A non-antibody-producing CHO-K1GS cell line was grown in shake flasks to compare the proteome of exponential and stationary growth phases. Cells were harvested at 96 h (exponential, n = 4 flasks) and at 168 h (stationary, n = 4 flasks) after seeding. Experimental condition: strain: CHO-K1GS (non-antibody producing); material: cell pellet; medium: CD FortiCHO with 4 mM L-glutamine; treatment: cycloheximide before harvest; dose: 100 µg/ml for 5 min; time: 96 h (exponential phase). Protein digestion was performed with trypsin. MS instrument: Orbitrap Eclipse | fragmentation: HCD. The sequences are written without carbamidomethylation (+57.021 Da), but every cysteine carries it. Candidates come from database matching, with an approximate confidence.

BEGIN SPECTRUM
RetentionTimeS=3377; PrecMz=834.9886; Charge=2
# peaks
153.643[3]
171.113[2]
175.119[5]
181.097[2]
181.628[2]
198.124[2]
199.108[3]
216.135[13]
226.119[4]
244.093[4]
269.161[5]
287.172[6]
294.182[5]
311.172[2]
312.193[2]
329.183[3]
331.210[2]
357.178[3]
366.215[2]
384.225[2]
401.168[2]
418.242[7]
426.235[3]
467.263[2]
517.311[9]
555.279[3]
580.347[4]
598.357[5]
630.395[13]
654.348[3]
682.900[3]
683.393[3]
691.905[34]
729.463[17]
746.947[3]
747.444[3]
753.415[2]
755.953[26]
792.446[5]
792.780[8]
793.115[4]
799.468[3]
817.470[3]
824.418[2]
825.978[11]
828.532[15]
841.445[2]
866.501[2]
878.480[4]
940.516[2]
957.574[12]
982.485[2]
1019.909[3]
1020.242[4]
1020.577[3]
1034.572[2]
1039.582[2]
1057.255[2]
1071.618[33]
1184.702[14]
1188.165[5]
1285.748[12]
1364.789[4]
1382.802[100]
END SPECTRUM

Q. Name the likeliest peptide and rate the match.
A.
#1 ASKPTLNEVVIVSGVR	99%

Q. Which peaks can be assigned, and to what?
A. 171.113 = internal PT-CO; 175.119 = y1; 181.097 = internal PT-H2O; 198.124 = internal SK-H2O; 199.108 = internal PT; 216.135 = internal SK; 244.093 = internal NE; 269.161 = b3-H2O; 287.172 = b3; 294.182 = internal PTL-H2O; 311.172 = internal TLN-H2O; 312.193 = internal PTL; 329.183 = internal TLN; 331.210 = y3; 357.178 = internal LNE; 366.215 = b4-H2O; 384.225 = b4; 418.242 = y4; 426.235 = internal PTLN; 467.263 = b5-H2O; 517.311 = y5; 555.279 = internal PTLNE; 580.347 = b6-H2O; 598.357 = b6; 630.395 = y6; 654.348 = internal PTLNEV; 682.900 = y13-H2O 2+; 683.393 = y13-NH3 2+; 691.905 = y13 2+; 729.463 = y7; 746.947 = y14-H2O 2+; 747.444 = y14-NH3 2+; 755.953 = y14 2+; 799.468 = y15 2+; 824.418 = b8-NH3; 825.978 = precursor-H2O 2+; 828.532 = y8; 841.445 = b8; 940.516 = b9; 957.574 = y9; 1039.582 = b10; 1071.618 = y10; 1184.702 = y11; 1285.748 = y12; 1364.789 = y13-H2O; 1382.802 = y13

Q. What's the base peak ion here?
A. The peak at m/z 1382.802 is assigned to y13, which represents the last 13 residues (PTLNEVVIVSGVR), charge 1+.

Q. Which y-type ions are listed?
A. y1, y3, y4, y5, y6, y7, y8, y9, y10, y11, y12, y13, y14 and y15.

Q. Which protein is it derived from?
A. Acetyl-CoA acetyltransferase, mitochondrial (Acat1, G3I0C8), residues 31 to 46; the same sequence is also encoded elsewhere (other genes: 1).